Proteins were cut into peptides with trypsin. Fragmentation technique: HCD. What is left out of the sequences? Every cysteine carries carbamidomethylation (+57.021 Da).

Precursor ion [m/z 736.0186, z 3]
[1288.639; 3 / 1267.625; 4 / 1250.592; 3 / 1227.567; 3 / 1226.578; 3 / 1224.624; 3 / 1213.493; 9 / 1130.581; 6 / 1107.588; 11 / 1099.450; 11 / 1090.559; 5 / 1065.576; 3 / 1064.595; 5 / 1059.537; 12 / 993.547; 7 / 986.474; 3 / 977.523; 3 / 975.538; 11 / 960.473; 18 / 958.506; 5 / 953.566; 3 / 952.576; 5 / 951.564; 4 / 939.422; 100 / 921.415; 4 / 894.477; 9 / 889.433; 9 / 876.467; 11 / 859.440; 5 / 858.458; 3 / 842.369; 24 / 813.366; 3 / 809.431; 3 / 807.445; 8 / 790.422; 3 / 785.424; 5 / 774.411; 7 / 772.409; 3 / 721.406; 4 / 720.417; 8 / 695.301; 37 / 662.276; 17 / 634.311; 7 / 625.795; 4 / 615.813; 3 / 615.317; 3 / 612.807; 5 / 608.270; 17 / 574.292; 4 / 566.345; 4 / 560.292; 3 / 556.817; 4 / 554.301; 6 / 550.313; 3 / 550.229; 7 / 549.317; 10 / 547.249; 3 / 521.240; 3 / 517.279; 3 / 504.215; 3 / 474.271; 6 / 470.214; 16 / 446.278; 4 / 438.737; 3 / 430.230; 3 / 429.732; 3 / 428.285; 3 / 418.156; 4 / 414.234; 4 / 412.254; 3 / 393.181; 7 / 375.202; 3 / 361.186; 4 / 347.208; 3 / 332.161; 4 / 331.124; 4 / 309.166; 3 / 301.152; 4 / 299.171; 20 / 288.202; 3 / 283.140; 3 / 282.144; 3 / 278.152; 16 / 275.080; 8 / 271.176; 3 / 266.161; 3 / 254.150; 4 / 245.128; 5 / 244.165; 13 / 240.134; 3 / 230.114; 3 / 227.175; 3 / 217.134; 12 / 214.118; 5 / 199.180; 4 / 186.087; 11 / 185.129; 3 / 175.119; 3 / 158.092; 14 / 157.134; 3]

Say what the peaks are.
{"y2 +MK": 278.152, "y3 +D": 393.181, "y4 +Q": 521.240, "y5 +S": 608.270, "y6 +S": 695.301, "y7 +F": 842.369, "y8 +P": 939.422, "y8^2": 470.214, "y9 +C": 1099.450, "y9^2": 550.229, "y10 +N": 1213.493, "b2 +NA": 186.087, "b3 +L": 299.171, "b4 +I": 412.254, "b5 +H": 549.317, "b6 +K(+43.01)": 720.417, "b7 +S": 807.445, "b8 +S": 894.477, "b9 +V": 993.547, "b10 +N": 1107.588, "b10^2": 554.301, "b11 +C": 1267.625, "b11^2": 634.311, "y4-NH3": 504.215, "y8-H2O": 921.415, "b3-NH3": 282.144, "b7-NH3": 790.422, "b8-H2O": 876.467, "b8-H2O^2": 438.737, "b9-H2O": 975.538, "b10-NH3": 1090.559, "b11-NH3": 1250.592, "b11-NH3^2": 625.795, "a2": 158.092, "a3": 271.176, "internal AL-CO": 157.134, "internal AL": 185.129, "internal LI-CO": 199.180, "internal VN": 214.118, "internal PF-CO": 217.134, "internal LI": 227.175, "internal PF": 245.128, "internal NC": 275.080, "internal SVN-H2O": 283.140, "internal SVN": 301.152, "internal HK(+43.01)": 309.166, "internal SQD": 331.124, "internal PFS": 332.161, "internal SSQD": 418.156, "internal PFSSQ": 547.249, "internal PFSSQD": 662.276}

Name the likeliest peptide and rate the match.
{"NALIHK(+43.01)SSVNCPFSSQDMK": "confident"}

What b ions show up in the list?
b2, b3, b4, b5, b6, b7, b8, b9, b10 and b11.